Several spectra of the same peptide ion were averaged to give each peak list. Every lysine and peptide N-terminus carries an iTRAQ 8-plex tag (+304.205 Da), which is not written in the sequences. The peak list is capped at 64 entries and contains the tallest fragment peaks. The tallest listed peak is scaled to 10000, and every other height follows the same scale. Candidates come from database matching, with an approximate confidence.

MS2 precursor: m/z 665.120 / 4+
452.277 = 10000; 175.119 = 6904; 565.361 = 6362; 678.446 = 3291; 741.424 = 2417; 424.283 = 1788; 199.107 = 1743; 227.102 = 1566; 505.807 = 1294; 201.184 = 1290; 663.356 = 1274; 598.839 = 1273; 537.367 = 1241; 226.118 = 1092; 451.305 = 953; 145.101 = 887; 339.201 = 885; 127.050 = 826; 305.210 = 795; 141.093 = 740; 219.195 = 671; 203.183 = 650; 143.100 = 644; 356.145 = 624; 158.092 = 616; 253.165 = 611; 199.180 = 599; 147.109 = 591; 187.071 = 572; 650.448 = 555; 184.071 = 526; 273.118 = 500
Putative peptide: FILIGSGNPEEGELRPQLLDR, 0.90
Mods: only the fixed ones
Intensity explained: 83%
Cleavages seen: 8 of 20
Ion assignments:
175.119	y1+
741.424	y6+
505.807	y8++
598.839	y10++
663.356	y11++
452.277	b1+
565.361	b2+
678.446	b3+
158.092	y1-NH3+
273.118	y2-NH3+
424.283	a1+
537.367	a2+
650.448	a3+
187.071	internal EG
199.107	internal PE-CO
226.118	internal PQ
227.102	internal PE
339.201	internal PQL
356.145	internal PEE
305.210	whole tag

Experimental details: Sample species: Arabidopsis thaliana. Note that fragmentation was by HCD.